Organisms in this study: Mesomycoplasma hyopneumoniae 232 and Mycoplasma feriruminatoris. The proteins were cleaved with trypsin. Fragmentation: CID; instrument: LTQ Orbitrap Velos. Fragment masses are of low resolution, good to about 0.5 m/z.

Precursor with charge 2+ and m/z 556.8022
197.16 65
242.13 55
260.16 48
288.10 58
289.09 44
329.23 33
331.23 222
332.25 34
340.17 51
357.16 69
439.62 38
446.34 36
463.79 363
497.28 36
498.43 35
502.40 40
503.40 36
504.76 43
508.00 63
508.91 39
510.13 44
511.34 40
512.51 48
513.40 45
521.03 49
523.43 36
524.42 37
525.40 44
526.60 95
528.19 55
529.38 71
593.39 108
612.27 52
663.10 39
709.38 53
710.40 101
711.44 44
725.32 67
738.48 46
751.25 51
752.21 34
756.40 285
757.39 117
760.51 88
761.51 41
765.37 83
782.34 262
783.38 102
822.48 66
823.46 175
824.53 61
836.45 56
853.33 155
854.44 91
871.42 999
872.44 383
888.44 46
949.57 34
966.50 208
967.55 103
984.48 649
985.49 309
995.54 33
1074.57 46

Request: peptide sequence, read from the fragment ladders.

Neutral mass 1111.590 Da (precursor m/z 556.8022, 2+).

y series | from C-terminus | start H2O + H+ (19.018):
y2 260.16: +241.14 = maybe K/Q + L/I; order not shown
y3 331.23: +71.07 = A
y4 446.34: +115.11 = D
y5 593.39: +147.05 = F
y6 756.40: +163.01 = Y
y7 871.42: +115.02 = D
y8 984.48: +113.06 = L/I
Subtract the last y ion from the whole peptide (MH+): 128.12 = K/Q

b series, N-terminal end first, starting from the mass of a proton (1.007):
b? 357.16: +356.15 = a stretch that the mass alone does not identify
b? 782.34: +425.18 = a stretch that the mass alone does not identify
b? 853.33: +70.99 = A
b? 966.50: +113.17 = L/I
From: last b ion; to: whole peptide (MH+ - H2O); difference: 128.09 = K/Q

The matched sequence, KIDYFDAIK, has a theoretical mass of 1111.591 Da. Telling L from I or K from Q takes more than these masses.

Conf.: confident
Fragment ions:
ion	m/z
y2	260.16
a3	329.23
y3	331.23
b3-NH3	340.17
b3	357.16
y4	446.34
y5	593.39
y6	756.40
y6 iso1	757.39
b6-NH3	765.37
b6	782.34
b6 iso1	783.38
b7-NH3	836.45
b7	853.33
y7	871.42
y7 iso1	872.44
b8	966.50
b8 iso1	967.55
y8	984.48
y8 iso1	985.49